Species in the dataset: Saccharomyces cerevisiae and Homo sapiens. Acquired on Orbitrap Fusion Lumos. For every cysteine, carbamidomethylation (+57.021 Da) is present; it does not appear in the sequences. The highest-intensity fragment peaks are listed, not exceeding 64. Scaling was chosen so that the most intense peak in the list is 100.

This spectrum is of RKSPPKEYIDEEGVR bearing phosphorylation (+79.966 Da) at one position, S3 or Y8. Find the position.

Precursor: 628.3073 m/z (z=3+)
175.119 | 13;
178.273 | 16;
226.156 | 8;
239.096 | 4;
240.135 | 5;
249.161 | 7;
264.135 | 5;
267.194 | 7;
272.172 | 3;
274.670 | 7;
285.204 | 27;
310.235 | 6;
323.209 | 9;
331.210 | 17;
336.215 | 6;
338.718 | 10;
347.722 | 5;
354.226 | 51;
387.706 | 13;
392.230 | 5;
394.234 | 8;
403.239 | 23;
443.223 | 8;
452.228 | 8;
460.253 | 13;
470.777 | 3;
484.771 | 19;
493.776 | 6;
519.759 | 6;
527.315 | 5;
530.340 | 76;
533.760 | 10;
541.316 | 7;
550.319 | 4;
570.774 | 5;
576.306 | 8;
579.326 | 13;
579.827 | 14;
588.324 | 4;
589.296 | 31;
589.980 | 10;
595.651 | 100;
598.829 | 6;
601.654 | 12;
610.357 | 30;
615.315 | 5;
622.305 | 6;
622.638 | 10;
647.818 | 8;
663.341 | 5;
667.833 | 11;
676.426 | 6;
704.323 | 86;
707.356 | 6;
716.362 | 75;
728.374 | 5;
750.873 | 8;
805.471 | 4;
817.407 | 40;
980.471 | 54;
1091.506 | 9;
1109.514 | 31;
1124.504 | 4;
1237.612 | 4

Checked against y12(2+) at 716.362, y8 at 980.471 and y9 at 1109.514: S3 fits, no fit for Y8. The modification is located at S3, i.e. RKS(ph)PPKEYIDEEGVR.

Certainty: 99%
Ion assignments:
precursor-98(3+) 595.651
y6 704.323
y12(2+) 716.362
y8 980.471
b3-98 354.226
y7 817.407
y5 589.296
y9 1109.514
b2 285.204
b7-98(2+) 403.239
b8-98(2+) 484.771
y3 331.210
b6(2+) 387.706
y1 175.119
y4 460.253
y11(2+) 667.833
b8(2+) 533.760
b6-98(2+) 338.718
precursor-17(3+) 622.638
int(PPK) 323.209
y9-18 1091.506
y13-98(2+) 750.873
int(PK) 226.156
y4-17 443.223
b7(2+) 452.228
b10(2+) 647.818
b9-98(2+) 541.316
b2-18 267.194
b5-98(2+) 274.670
b6-98 676.426
y12-18(2+) 707.356
b10-98(2+) 598.829
precursor-18(3+) 622.305
int(PPKEY) 615.315
y10 1237.612
b7-98 805.471